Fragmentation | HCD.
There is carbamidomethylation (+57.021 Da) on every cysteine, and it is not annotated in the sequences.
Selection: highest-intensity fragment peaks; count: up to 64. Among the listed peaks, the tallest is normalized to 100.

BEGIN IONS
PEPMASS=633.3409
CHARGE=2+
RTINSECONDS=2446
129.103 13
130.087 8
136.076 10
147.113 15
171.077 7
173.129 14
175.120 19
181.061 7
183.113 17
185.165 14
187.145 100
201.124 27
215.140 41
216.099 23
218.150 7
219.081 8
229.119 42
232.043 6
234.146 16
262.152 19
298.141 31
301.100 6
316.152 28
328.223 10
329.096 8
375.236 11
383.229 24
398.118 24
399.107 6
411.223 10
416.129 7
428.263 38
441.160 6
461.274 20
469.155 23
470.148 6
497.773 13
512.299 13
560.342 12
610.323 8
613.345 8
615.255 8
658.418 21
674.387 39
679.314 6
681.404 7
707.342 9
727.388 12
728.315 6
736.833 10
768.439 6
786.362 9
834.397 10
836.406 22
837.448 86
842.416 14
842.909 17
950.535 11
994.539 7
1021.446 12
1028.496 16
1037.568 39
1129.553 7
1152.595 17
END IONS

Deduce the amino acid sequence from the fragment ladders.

The uncharged mass of the precursor at m/z 633.3409 (2+) is 1264.667 Da.

From the C-terminus, the y series, with water plus one proton (19.018) as its origin:
y1 147.113: +128.095 = K
y2 234.146: +87.033 = S
y4 461.274: +227.128 = a gap, perhaps A + R, or L/I + N, or Q + V
y5 560.342: +99.068 = V
y6 674.387: +114.045 = N
y7 837.448: +163.061 = Y
y8 950.535: +113.087 = L/I
y9 1037.568: +87.033 = S
y10 1152.595: +115.027 = D
Subtracting the last y ion from MH+: 113.08 = L/I

The b-ion series, read from the N-terminus, with a start of 1.007 (one proton):
b2 229.119: +228.112 = a gap, perhaps D + L/I, or E + V, or M + P
b3 316.152: +87.033 = S

These steps get as far as LDSLYNV[gap 227.128]SK, leaving the gaps open. L is written for L/I.

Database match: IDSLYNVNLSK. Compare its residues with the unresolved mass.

- NL: calculated 227.127, observed 227.128
The whole peptide comes to 1264.666 Da, against 1264.667 measured.

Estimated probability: 0.99
Assigned peaks: 129.103 (y1-H2O) | 130.087 (y1-NH3) | 136.076 (imm(Y)) | 147.113 (y1) | 201.124 (a2) | 229.119 (b2) | 234.146 (y2) | 298.141 (b3-H2O) | 316.152 (b3) | 411.223 (b4-H2O) | 461.274 (y4) | 560.342 (y5) | 674.387 (y6) | 837.448 (y7) | 950.535 (y8) | 1037.568 (y9) | 1152.595 (y10)